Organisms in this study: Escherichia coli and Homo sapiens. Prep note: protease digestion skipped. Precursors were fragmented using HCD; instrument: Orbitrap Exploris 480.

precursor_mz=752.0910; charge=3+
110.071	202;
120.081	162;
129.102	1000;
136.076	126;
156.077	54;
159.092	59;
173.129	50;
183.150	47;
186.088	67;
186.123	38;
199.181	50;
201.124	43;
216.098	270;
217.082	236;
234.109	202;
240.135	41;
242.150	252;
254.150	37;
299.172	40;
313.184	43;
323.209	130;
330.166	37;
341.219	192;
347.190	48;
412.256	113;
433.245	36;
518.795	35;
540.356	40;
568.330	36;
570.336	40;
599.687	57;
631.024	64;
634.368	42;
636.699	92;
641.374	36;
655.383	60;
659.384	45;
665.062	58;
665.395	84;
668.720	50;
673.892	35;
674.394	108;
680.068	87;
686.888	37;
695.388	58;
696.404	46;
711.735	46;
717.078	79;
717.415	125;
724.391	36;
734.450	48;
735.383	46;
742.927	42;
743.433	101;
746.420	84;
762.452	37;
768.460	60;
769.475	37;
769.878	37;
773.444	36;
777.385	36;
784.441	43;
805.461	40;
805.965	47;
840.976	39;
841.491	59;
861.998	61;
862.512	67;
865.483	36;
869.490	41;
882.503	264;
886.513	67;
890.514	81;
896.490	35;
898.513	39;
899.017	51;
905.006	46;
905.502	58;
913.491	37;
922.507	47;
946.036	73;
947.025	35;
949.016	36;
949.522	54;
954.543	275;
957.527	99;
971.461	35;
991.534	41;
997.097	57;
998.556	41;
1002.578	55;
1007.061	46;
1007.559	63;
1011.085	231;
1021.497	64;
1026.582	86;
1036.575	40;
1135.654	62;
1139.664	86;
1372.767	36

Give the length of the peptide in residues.
The peptide has 21 residues.

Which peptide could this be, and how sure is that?
(ac)-AKVAKDLNPGVKKMSLGQLQS (99%)

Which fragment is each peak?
{"173.129": "internal-SL-CO", "186.088": "internal-GQ", "201.124": "internal-SL", "216.098": "y2-H2O", "217.082": "y2-NH3", "234.109": "y2", "242.150": "b2", "254.150": "internal-PGV", "299.172": "internal-LGQ", "323.209": "b3-H2O", "330.166": "y3-NH3", "341.219": "b3", "347.190": "y3", "412.256": "b4", "433.245": "b8-NH3(2+)", "518.795": "b10(2+)", "540.356": "b5", "568.330": "b11(2+)", "655.383": "b6", "686.888": "y13(2+)", "735.383": "y14-NH3(2+)", "746.420": "parent-NH3(3+)", "768.460": "b7", "805.461": "b15(2+)", "805.965": "b15(2+) 13C", "861.998": "b16(2+)", "865.483": "b8-NH3", "882.503": "b8", "890.514": "b17(2+)", "913.491": "y17-NH3(2+)", "946.036": "b18-NH3(2+)", "949.016": "y18-NH3(2+)", "949.522": "y18-NH3(2+) 13C", "954.543": "b18(2+)", "957.527": "y18(2+)", "991.534": "y9", "998.556": "y19-NH3(2+)", "1002.578": "b19-NH3(2+)", "1007.061": "y19(2+)", "1007.559": "y19(2+) 13C", "1011.085": "b19(2+)", "1036.575": "b10", "1135.654": "b11", "1372.767": "y13"}

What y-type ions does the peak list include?
y2, y3, y9, y13, y18 and y19.

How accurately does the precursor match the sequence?
Against the calculated m/z of 752.0911, the error is -0.1 ppm.

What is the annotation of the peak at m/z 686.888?
The ion at m/z 686.888 is y13(2+), corresponding to the last 13 residues (PGVKKMSLGQLQS), charge 2+.